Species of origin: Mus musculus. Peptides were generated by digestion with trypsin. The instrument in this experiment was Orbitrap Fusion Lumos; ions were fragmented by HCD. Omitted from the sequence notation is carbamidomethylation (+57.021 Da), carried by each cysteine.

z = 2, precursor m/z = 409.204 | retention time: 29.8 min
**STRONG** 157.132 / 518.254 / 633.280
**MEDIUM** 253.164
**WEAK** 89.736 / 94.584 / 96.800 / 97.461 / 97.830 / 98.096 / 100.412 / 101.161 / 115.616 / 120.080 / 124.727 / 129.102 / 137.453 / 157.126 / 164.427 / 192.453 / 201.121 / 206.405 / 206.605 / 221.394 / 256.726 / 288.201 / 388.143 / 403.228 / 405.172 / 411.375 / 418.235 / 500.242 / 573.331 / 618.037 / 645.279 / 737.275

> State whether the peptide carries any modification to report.
No, nothing to report.

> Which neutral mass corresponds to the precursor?
By the relation M = (m/z − 1.00728) × 2, M is 816.393 Da.

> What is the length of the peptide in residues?
Number of residues: 7.

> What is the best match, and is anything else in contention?
ALDDDIR
Conf.: fairly high
Not ruled out: none close

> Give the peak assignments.
157.132 is a2, 288.201 is y2, 403.228 is y3, 500.242 is y4-H2O, 518.254 is y4, 633.280 is y5

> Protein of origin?
LIX1-like protein (Lix1l, Q8BQ89), residues 267 to 273.

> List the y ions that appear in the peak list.
y2, y3, y4 and y5.